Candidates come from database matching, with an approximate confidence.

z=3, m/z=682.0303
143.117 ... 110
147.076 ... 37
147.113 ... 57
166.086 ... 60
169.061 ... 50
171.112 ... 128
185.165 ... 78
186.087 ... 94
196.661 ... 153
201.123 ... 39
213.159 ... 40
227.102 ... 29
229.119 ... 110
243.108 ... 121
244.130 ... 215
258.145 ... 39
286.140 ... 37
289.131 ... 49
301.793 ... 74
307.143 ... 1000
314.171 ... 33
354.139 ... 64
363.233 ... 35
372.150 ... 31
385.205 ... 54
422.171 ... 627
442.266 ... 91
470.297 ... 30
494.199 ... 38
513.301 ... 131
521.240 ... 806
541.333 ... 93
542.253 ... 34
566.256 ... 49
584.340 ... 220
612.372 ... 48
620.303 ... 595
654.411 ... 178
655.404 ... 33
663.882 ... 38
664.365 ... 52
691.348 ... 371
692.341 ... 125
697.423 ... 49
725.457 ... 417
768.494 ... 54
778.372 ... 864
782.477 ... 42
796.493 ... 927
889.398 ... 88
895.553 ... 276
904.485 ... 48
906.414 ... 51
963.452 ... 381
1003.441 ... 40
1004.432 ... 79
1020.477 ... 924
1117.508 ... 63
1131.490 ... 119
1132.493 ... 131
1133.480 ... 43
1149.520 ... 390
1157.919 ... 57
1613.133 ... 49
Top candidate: VLKEAIAAVEGGQSAVVDC[+57.0215]K, firm, 99%
PTMs: carbamidomethylation on C19
Chemical formula: C87H150N24O30S
Calculated monoisotopic mass: 2043.0670 Da
Explained intensity: 82%
Protein match: Pyruvate decarboxylase (SMACR_04539, A0A8S8ZR47)
Position in protein: 584-603
Organism: Sordaria macrospora
Marked peaks:
y2	307.143
b8	796.493
y10	1020.477
y7	778.372
y4	521.240
y3	422.171
y5	620.303
b7	725.457
y11	1149.520
y9	963.452
y6	691.348
b9	895.553
b6	654.411
y11-NH3	1132.493
int(AV)	171.112
int(GGQ)	243.108
int(AV-CO)	143.117
int(VE)	229.119
int(GQ)	186.087
b5	541.333
int(LKEA)	442.266
y8-NH3	889.398
a2	185.165
y1	147.113
int(EAIA)	385.205
a8	768.494
y11-H2O++	566.256
y2-H2O	289.131
y10-NH3	1003.441
b2	213.159
int(VE-CO)	201.123
int(KE)	258.145
int(VEG)	286.140
b7++	363.233
int(EAI)	314.171
int(EGGQ)	372.150
b4	470.297

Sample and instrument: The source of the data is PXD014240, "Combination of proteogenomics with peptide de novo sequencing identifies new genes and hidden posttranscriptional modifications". Sample species: Sordaria macrospora. Sample conditions: strain: R19027 (wild type); genotype: wild type; genome: PRJNA391581; material: mycelium; time: 7 days; medium: BMM liquid medium; method: trypsin digestion, pH 8. Digest: trypsin.